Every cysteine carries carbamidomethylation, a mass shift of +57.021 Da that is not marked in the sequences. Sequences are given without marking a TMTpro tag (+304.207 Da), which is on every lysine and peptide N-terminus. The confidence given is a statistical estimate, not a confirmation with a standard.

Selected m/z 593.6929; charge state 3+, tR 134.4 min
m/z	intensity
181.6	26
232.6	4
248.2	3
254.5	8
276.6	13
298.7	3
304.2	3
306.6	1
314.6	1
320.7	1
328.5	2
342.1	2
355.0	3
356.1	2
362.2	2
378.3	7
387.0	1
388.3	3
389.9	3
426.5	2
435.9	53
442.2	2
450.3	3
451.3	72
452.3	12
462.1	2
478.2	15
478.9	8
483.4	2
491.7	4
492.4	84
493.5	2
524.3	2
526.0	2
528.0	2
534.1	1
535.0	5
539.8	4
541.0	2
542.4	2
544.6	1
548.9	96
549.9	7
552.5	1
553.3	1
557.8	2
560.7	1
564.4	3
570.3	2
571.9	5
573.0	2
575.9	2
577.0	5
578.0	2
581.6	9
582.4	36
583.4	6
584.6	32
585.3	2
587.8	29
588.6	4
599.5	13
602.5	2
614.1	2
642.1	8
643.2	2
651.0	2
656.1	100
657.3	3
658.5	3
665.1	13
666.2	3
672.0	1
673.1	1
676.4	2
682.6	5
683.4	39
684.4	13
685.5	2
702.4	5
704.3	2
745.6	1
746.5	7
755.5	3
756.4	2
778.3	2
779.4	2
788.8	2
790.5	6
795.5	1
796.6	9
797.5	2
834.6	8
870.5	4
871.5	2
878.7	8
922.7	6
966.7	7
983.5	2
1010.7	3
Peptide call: HTIVDILTMK
Est. probability: 0.99
Alternative assignments: none close
Mods: only the fixed ones
Monoisotopic mass: 1778.0621 Da
Mass error: -2.9 ppm
Share of listed intensity explained: 65%
Cleavages seen: 6 of 9
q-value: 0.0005
Source protein: Cytoskeleton-associated protein 2 (CKAP2, Q8WWK9)
Position in protein: 500-509
Taxon: Homo sapiens
Labelled peaks:
- 378.3: b4++
- 435.9: b5++
- 451.3: y1+
- 452.3: y1+ iso1
- 492.4: b6++
- 548.9: b7++
- 564.4: y2-H2O+
- 582.4: y2+
- 583.4: y2+ iso1
- 587.8: p-H2O+++
- 599.5: b8++
- 656.1: b9-H2O++
- 665.1: b9++
- 683.4: y3+
- 684.4: y3+ iso1
- 755.5: b4+
- 756.4: b4+ iso1
- 796.6: y4+
- 797.5: y4+ iso1
- 870.5: b5+
- 871.5: b5+ iso1

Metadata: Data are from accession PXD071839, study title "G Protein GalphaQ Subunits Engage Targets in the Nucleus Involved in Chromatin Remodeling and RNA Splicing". The sample originates from Homo sapiens. Experimental condition: strain: HEK293A; material: cells; extract: streptavidin pulldown of biotinylated proteins; multiplexed conditions: Galphaq(Q209L)-TurboID, Galphaq(wild type)-TurboID, TurboID-CaaX control. Proteins were digested with trypsin. Spectra from Orbitrap Fusion, fragmentation method CID. MS2 resolution: low (0.5 m/z tolerance).